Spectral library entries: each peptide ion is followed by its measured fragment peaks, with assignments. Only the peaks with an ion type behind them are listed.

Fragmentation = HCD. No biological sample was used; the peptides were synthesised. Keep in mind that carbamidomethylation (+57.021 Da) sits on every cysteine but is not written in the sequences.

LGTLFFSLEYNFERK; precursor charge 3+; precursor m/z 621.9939
* 120.0810[94] "imm. F"
* 136.0760[35] "imm. Y"
* 143.1181[21] "a2"
* 159.0768[11] "internal GT"
* 171.1130[48] "b2"
* 173.1287[20] "internal SL-CO"
* 187.1443[57] "internal TL-CO"
* 197.1285[13] "internal TL-H2O"
* 201.1236[16] "internal SL"
* 207.1131[9] "internal FS-CO"
* 215.1393[33] "internal TL"
* 233.1651[29] "internal LF-CO"
* 235.1078[14] "internal FS"
* 244.1656[11] "a3"
* 254.1502[95] "b3-H2O"
* 261.1603[24] "internal LF"
* 267.1494[65] "internal FF-CO"
* 272.1607[66] "b3"
* 295.1445[30] "internal FF"
* 303.2141[36] "y2"
* 362.2078[9] "internal TLF"
* 364.1657[16] "internal FFS-H2O"
* 367.2342[11] "b4-H2O"
* 382.1767[25] "internal FFS"
* 419.2297[12] "internal GTLF"
* 428.7196[17] "y6²⁺"
* 432.2593[19] "y3"
* 484.2367[10] "y7-H2O²⁺"
* 493.2397[12] "y7²⁺"
* 549.7837[22] "y8²⁺"
* 579.3259[34] "y4"
* 593.2995[51] "y9²⁺"
* 657.8282[11] "y10-H2O²⁺"
* 666.8335[70] "y10²⁺"
* 676.3420[16] "y5-NH3"
* 693.3694[64] "y5"
* 740.3680[78] "y11²⁺"
* 748.4018[11] "b7-H2O"
* 796.9111[18] "y12²⁺"
* 839.4020[18] "y6-NH3"
* 856.4321[100] "y6"
* 866.9434[9] "y14-H2O²⁺"
* 867.4363[13] "y14-NH3²⁺"
* 875.9444[15] "y14²⁺"
* 876.4451[20] "y14²⁺ 13C"
* 968.4564[12] "y7-NH3"
* 985.4747[82] "y7"
* 1098.5601[36] "y8"
* 1185.5917[81] "y9"
* 1332.6624[39] "y10"
* 1479.7415[10] "y11"
* 1480.7324[11] "y11 13C"
Certainty: 99%

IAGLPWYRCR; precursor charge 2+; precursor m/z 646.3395
* 112.0870[7] "imm. R-NH3"
* 136.0756[2] "imm. Y"
* 157.1336[13] "a2"
* 175.1189[17] "y1"
* 185.1285[23] "b2"
* 214.1552[2] "a3"
* 242.1498[100] "b3"
* 256.1440[4] "internal PW-CO"
* 284.1384[5] "internal PW"
* 318.1226[2] "y2-NH3"
* 327.2390[40] "a4"
* 335.1493[8] "y2"
* 339.2027[2] "internal AGLP"
* 355.2332[8] "b4"
* 460.7131[41] "y6-NH3²⁺"
* 469.2266[61] "y6²⁺"
* 474.2244[4] "y3-NH3"
* 491.2498[3] "y3"
* 517.2526[2] "y7-NH3²⁺"
* 525.7700[8] "y7²⁺"
* 554.2797[20] "y8²⁺"
* 589.7973[23] "y9²⁺"
* 603.3033[2] "internal PWYR"
* 637.2823[11] "y4-NH3"
* 637.8312[12] "precursor-NH3²⁺"
* 654.3172[4] "y4"
* 823.3704[9] "y5-NH3"
* 920.4208[80] "y6-NH3"
* 937.4484[35] "y6"
* 957.5224[3] "b8"
* 1089.5631[5] "a9"
* 1090.5289[14] "y8-NH3"
* 1107.5404[4] "y8"
* 1117.5614[4] "b9"
* 1161.5577[11] "y9-NH3"
* 1178.5923[2] "y9"
Certainty: 99%

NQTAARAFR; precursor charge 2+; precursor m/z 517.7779
* 112.0861[9] "imm. R-NH3"
* 120.0808[26] "imm. F"
* 158.0917[9] "y1-NH3"
* 175.1188[57] "y1"
* 226.0812[17] "b2-NH3"
* 243.1094[43] "b2"
* 322.1862[5] "y2"
* 344.1584[7] "b3"
* 346.2045[6] "y6²⁺"
* 393.2226[12] "y3"
* 396.7264[14] "y7²⁺"
* 452.2448[11] "y8-NH3²⁺"
* 460.7564[12] "y8²⁺"
* 508.7745[26] "precursor-H2O²⁺"
* 509.2664[100] "precursor-NH3²⁺"
* 532.2959[8] "y4-NH3"
* 603.3395[25] "y5-NH3"
* 674.3743[30] "y6-NH3"
* 691.3926[6] "y6"
* 775.4193[64] "y7-NH3"
* 792.4411[11] "y7"
* 832.4458[19] "a8"
* 860.4203[20] "b8"
Certainty: 99%